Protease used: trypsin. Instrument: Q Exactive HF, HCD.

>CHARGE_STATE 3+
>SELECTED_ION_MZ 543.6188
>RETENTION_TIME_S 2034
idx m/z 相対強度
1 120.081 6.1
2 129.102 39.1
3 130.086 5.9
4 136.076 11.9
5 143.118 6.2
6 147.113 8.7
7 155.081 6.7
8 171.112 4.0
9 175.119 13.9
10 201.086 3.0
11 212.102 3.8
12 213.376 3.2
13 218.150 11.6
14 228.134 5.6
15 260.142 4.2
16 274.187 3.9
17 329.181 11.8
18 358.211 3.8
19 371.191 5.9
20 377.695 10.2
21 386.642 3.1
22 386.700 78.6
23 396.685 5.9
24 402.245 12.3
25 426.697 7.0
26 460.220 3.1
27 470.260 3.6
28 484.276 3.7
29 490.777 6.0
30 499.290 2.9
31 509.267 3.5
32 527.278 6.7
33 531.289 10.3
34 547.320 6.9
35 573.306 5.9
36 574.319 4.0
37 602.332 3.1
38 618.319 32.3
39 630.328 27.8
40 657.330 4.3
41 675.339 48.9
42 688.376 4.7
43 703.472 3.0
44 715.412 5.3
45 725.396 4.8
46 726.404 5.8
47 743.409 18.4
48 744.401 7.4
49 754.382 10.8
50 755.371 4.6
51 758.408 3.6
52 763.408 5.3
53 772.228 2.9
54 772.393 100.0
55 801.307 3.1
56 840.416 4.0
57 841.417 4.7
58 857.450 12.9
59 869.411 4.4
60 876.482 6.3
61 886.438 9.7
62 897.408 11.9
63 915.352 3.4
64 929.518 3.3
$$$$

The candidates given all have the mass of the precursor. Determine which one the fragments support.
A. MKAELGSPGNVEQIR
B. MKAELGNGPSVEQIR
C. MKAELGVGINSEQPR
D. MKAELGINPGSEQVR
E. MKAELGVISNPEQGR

Answer: D
Totals of matched b and y ions: 6 for A, 5 for B, 5 for C, 15 for D and 6 for E.

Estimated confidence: very strong
Explained peaks: 143.118: int LG-28; 155.081: int PG; 171.112: int LG; 175.119: y1; 201.086: int AE; 212.102: int NP; 228.134: int IN; 260.142: b2; 274.187: y2; 329.181: int KAE; 371.191: int AELG; 377.695: y7-18^2; 386.700: y7^2; 402.245: y3; 460.220: b4; 531.289: y4; 573.306: b5; 602.332: a6; 618.319: y5; 630.328: b6; 657.330: y6-18; 675.339: y6; 715.412: a7; 725.396: b7-18; 743.409: b7; 754.382: y7-18; 755.371: y7-17; 772.393: y7; 857.450: b8; 869.411: y8-17; 886.438: y8